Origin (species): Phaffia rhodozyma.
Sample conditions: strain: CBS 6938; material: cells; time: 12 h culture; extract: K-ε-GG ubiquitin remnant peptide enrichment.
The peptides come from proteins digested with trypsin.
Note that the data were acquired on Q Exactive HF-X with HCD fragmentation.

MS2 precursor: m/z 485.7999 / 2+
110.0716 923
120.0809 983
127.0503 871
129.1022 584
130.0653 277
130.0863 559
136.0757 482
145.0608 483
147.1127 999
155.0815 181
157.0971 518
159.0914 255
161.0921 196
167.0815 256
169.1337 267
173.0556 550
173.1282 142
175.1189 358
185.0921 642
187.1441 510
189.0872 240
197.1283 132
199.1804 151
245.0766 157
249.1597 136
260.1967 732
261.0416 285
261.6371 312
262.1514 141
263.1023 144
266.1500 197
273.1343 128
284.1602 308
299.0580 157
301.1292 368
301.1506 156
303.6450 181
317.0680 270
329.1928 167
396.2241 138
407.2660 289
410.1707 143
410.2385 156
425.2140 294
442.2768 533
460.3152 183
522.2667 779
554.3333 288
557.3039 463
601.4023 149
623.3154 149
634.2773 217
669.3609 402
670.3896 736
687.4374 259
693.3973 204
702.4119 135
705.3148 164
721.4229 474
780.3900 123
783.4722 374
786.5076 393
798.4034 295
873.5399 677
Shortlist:
#1 PSVNLSILK: 0.99
Modified residues: none | Calculated monoisotopic mass: 969.5859 Da | Precursor error: -0.7 ppm | Backbone bonds with an ion: 6 of 8 | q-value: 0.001 | Taxon: Phaffia rhodozyma | Cleavage: one end was not made by the enzyme
Matched peaks: y1-H2O 129.1022 | y1-NH3 130.0863 | y1 147.1127 | a2 157.0971 | b2-H2O 167.0815 | b2 185.0921 | y2 260.1967 | b3-H2O 266.1500 | b3 284.1602 | internal SVN 301.1506 | y4 460.3152 | y6 687.4374 | b7-H2O 693.3973 | y7 786.5076 | y8 873.5399